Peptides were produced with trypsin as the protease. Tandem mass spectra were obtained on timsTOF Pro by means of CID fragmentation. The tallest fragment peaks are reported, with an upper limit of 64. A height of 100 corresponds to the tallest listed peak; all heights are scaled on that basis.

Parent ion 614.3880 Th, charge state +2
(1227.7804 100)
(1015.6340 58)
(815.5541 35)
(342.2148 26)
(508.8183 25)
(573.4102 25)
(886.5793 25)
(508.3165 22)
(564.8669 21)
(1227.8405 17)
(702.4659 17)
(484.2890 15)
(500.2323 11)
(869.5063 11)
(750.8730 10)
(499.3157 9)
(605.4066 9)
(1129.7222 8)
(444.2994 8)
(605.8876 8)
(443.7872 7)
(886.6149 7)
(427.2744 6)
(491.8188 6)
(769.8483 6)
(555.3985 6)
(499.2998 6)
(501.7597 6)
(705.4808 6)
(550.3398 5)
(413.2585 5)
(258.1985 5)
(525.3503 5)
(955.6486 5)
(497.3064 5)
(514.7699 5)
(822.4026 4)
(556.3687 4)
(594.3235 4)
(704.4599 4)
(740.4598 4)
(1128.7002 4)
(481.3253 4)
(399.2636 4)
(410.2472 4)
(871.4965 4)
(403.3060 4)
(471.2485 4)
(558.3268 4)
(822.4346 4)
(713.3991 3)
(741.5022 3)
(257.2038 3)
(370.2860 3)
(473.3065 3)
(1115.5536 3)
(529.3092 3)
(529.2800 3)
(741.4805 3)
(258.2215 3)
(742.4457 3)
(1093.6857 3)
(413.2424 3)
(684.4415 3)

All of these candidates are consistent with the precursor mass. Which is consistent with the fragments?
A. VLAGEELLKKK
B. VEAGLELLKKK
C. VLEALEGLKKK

The answer is C.

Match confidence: near certain
What each peak is:
| m/z | ion |
|---|---|
| 1227.78 | p |
| 1015.63 | y9 |
| 815.55 | y7 |
| 508.82 | y9++ iso1 |
| 573.41 | y5 |
| 886.58 | y8 |
| 508.32 | y9++ |
| 564.87 | y10++ |
| 702.47 | y6 |
| 605.89 | p-NH3++ |
| 443.79 | y8++ |
| 499.30 | y9-H2O++ |
| 1128.70 | y10 |
| 399.26 | y7-H2O++ |
| 403.31 | y3 |
| 370.29 | int. LKK |
| 413.24 | b4 |
| 684.44 | y6-H2O |